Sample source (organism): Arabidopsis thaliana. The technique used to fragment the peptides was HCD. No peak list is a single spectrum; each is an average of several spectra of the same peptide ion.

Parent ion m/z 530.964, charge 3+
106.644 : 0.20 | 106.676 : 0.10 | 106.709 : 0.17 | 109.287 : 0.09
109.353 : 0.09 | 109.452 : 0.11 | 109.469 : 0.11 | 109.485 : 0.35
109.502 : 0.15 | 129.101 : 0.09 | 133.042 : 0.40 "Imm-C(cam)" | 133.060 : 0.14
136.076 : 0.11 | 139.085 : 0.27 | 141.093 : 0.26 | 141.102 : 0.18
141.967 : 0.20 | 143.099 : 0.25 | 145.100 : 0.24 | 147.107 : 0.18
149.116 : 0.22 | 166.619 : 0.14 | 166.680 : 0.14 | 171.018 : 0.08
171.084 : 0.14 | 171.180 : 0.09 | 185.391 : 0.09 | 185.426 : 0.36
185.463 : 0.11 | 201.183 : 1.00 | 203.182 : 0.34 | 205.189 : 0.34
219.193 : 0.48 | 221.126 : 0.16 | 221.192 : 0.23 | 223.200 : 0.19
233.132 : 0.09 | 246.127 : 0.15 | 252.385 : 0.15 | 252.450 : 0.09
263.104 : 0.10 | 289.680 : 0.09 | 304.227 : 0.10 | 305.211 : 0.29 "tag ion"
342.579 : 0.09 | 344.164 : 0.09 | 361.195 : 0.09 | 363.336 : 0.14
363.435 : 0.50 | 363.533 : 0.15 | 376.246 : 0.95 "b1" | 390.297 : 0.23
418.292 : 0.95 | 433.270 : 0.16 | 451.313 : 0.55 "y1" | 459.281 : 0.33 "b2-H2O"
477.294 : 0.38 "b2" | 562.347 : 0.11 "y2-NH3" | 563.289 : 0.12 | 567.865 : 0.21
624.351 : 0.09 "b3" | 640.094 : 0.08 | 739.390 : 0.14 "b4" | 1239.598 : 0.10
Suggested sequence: [iTRAQ8plex]-ATFDC[Carbamidomethyl]LQK[iTRAQ8plex]
Estimated confidence: almost certain, 99%
Next best: none in contention
Mods: an iTRAQ 8-plex tag on the N-terminus, carbamidomethylation on C5 and an iTRAQ 8-plex tag on K8
Molecular formula: C56[13C]14H115N17[15N]2O20S
Calculated mass: 1589.8697 Da
Intensity explained: 23%
Cleavages seen: 5 of 7
Stretches of unproven order: C5-Q7